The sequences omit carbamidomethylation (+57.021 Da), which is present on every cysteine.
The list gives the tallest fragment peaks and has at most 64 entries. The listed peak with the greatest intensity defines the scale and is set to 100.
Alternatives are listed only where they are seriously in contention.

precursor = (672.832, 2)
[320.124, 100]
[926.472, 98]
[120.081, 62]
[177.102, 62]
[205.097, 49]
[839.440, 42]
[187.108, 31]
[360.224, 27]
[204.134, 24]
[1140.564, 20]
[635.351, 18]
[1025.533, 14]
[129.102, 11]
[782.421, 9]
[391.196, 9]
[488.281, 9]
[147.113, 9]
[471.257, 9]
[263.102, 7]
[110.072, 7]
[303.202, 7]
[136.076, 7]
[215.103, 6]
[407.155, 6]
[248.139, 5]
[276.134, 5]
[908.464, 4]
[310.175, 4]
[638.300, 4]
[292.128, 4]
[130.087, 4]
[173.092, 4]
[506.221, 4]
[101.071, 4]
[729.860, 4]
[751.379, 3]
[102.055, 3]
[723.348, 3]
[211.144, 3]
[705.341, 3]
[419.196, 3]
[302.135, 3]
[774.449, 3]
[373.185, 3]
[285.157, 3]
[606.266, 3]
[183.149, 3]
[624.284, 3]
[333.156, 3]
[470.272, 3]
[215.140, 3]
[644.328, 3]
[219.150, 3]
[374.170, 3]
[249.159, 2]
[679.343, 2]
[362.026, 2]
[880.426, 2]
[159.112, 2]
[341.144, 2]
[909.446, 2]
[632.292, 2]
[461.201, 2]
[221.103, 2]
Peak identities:
147.113 → y1 +K
204.134 → y2 +G
303.202 → y3 +V
360.224 → y4 +G
488.281 → y5 +Q
635.351 → y6 +F
782.421 → y7 +F
839.440 → y8 +G
926.472 → y9 +S
1025.533 → y10 +V
1140.564 → y11 +D
644.328 → y12++ +F
205.097 → b2 +GF
320.124 → b3 +D
419.196 → b4 +V
506.221 → b5 +S
129.102 → y1-H2O
130.087 → y1-NH3
187.108 → y2-NH3
471.257 → y5-NH3
908.464 → y9-H2O
909.446 → y9-NH3
177.102 → a2
292.128 → a3
391.196 → a4
215.103 → internal DV
248.139 → internal FQ-CO
263.102 → internal FD
276.134 → internal FQ
285.157 → internal QGV
302.135 → internal DVS
333.156 → internal FQG
101.071 → imm Q
120.081 → imm F
Suggested sequence: GFDVSGFFQGVGK - 99%
Modified residues: none | Molecular formula: C63H89N15O18 | Order taken from the database: none

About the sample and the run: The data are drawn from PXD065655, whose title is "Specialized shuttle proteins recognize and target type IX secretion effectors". Derived from Flavobacterium johnsoniae. Conditions of this sample: strain: CJ1827 (streptomycin-resistant derivative of ATCC 17061); material: cell lysate; medium: Casitone Yeast Extract (CYE); extract: anti-GFP co-immunoprecipitation after DSSO cross-linking. Protein digestion was performed with trypsin. Acquisition was done on Q Exactive Plus. The peak lists were processed by MaxQuant, which moves fragments of known charge to their 1+ m/z.